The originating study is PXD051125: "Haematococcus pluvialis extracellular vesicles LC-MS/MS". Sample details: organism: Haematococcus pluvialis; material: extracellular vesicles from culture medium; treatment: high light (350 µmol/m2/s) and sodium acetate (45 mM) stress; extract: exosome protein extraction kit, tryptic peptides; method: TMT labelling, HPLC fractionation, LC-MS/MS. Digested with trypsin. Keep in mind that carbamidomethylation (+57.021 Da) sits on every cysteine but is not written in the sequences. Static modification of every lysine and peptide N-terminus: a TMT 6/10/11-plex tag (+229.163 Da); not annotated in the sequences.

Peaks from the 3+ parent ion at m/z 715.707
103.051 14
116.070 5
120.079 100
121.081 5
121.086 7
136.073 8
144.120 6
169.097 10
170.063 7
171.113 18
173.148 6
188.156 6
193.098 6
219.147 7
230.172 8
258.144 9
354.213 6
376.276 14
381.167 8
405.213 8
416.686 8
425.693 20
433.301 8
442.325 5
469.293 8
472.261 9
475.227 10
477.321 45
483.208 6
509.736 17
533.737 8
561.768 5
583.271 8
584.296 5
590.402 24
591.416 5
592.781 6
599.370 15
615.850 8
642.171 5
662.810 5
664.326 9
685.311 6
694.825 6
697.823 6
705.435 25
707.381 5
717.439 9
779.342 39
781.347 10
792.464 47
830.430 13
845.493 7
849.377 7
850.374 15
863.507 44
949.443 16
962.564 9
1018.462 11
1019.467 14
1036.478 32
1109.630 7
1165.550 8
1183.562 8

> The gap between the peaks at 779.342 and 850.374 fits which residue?
Gap: 71.032 | Match: alanine (A) | Residue mass: 71.037

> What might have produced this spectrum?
{"EM(ox)ASDAVSFVASDITK": "99%"}

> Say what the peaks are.
120.079 (immonium F); 121.081 (immonium F isotope); 171.113 (AV internal); 258.144 (AVS internal); 376.276 (y(1)); 405.213 (AVSF internal); 477.321 (y(2)); 590.402 (y(3)); 664.326 (b(4)); 705.435 (y(4)); 779.342 (b(5)); 792.464 (y(5)); 845.493 (y(6)-H2O); 850.374 (b(6)); 863.507 (y(6)); 949.443 (b(7)); 962.564 (y(7)); 1018.462 (b(8)-H2O); 1036.478 (b(8)); 1109.630 (y(8)); 1165.550 (b(9)-H2O); 1183.562 (b(9))

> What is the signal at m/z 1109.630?
The ion at m/z 1109.630 is y(8), corresponding to the last 8 residues (FVASDITK), charge 1+.

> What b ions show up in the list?
b4, b5, b6, b7, b8 and b9.

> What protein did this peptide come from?
ABC transmembrane type-1 domain-containing protein (HaLaN_32481, A0A6A0AK04, Haematococcus lacustris), residues 45 to 60.

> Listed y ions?
y1, y2, y3, y4, y5, y6, y7 and y8.